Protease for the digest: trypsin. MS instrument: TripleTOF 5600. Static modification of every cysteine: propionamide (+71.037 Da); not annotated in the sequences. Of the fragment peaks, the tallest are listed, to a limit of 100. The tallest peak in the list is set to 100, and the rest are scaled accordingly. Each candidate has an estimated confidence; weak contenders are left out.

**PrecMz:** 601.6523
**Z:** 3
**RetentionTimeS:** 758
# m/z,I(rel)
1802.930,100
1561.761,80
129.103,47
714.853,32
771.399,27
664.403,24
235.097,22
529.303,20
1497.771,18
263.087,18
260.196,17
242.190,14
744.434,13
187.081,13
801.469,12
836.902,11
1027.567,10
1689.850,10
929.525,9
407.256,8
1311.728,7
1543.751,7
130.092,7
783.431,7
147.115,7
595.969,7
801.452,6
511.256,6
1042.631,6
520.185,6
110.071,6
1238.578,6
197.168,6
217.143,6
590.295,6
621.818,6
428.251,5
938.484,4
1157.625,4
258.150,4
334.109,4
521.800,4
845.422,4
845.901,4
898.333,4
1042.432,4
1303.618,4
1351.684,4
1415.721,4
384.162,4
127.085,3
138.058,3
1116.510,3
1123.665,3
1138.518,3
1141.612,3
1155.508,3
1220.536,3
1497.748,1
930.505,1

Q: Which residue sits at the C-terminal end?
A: K (lysine).

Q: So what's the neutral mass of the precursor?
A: From (m/z − 1.00728) × 3 we get 1801.935 Da.

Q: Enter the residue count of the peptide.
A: Its length is 16 residues.

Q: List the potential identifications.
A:
1. LKGEAM[Oxidation]DLQHGSLFLK, probability 99%

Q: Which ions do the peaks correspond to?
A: 110.071: H immonium, 129.103: y1-H2O+, 147.115: y1+, 242.190: b2+, 260.196: y2+, 428.251: b4+, 521.800: y9++, 595.969: prec-NH3+++, 664.403: y6+, 801.469: y7+, 845.422: y15++, 929.525: y8+, 1157.625: y10+, 1497.771: y14-CH4SO+, 1543.751: b14+, 1561.761: y14+, 1689.850: y15+

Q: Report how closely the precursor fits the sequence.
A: With a calculated m/z of 601.6538, the error comes to -2.5 ppm.

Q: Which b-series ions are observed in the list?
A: b2, b4 and b14.